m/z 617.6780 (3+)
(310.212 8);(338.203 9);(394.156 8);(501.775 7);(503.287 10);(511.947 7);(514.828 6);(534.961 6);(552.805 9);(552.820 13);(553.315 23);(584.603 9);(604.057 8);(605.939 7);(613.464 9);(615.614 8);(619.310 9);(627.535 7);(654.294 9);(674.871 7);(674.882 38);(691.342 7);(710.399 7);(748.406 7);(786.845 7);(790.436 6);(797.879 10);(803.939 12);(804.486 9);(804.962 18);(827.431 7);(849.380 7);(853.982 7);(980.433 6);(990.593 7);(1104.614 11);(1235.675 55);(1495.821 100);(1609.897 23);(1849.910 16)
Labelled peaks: 804.49 y7, 1104.61 y10 +DGK, 552.82 y10++, 1235.68 y11 +M, 674.88 y12++ +L, 1495.82 y13 +F, 748.41 y13++, 804.96 y14++ +I, 503.29 b4, 338.20 b3-H2O
Peptide: ELIFLMDGKIEVTSKK (90%)
Formula: C84H143N19O25S; Theoretical neutral mass: 1850.0223 Da; Bond coverage: 6 of 15; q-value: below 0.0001

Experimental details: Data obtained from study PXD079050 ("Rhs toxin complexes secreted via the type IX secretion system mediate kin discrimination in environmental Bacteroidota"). The origin of the sample is Chryseobacterium nematophagum. The sample: material: culture supernatant (secreted proteins); time: overnight culture; extract: TCA precipitation. The digest was prepared with trypsin. Data acquired on timsTOF HT.